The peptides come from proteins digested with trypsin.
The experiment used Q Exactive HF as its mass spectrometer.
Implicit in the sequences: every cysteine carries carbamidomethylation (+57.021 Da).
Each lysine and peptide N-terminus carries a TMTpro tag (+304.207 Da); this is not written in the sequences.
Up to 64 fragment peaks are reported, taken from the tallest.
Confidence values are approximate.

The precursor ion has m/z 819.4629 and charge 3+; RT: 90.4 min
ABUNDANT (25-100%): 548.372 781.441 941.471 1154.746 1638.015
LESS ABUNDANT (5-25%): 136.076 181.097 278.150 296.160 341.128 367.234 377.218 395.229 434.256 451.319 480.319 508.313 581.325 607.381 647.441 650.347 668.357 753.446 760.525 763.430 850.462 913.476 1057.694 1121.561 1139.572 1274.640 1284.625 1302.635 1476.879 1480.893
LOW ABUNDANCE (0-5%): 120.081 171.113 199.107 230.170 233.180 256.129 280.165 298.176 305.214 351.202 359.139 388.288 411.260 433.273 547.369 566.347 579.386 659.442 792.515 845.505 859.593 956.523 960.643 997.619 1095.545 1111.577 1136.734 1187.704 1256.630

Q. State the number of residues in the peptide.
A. Length: 16 residues.

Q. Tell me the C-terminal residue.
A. Lysine, K.

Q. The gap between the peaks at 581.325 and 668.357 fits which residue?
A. The gap comes to 87.032. The residue that fits is serine (S), residue mass 87.032.

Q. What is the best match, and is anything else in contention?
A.
1. EFSICPTYPPTVIVPK | near certain

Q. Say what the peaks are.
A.
| m/z | ion |
|---|---|
| 120.081 | immonium F |
| 136.076 | immonium Y |
| 171.113 | int. PT-CO |
| 181.097 | int. PT-H2O |
| 199.107 | int. PT |
| 278.150 | int. PPT-H2O |
| 280.165 | int. PTV-H2O |
| 296.160 | int. PPT |
| 298.176 | int. PTV |
| 305.214 | cleaved tag |
| 341.128 | int. CPT-H2O |
| 359.139 | int. CPT |
| 395.229 | int. PPTV |
| 411.260 | int. PTVI |
| 434.256 | b1 |
| 451.319 | y1 |
| 508.313 | int. PPTVI |
| 548.372 | y2 |
| 581.325 | b2 |
| 607.381 | int. PPTVIV |
| 647.441 | y3 |
| 650.347 | b3-H2O |
| 668.357 | b3 |
| 753.446 | a4 |
| 760.525 | y4 |
| 763.430 | b4-H2O |
| 781.441 | b4 |
| 859.593 | y5 |
| 913.476 | a5 |
| 941.471 | b5 |
| 960.643 | y6 |
| 1057.694 | y7 |
| 1111.577 | a7 |
| 1121.561 | b7-H2O |
| 1136.734 | y8-H2O |
| 1139.572 | b7 |
| 1154.746 | y8 |
| 1274.640 | a8 |
| 1284.625 | b8-H2O |
| 1302.635 | b8 |

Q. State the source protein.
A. Myotubularin-related protein 9 (Mtmr9, A6K6G4), residues 151 to 166.

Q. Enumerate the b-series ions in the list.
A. b1, b2, b3, b4, b5, b7 and b8.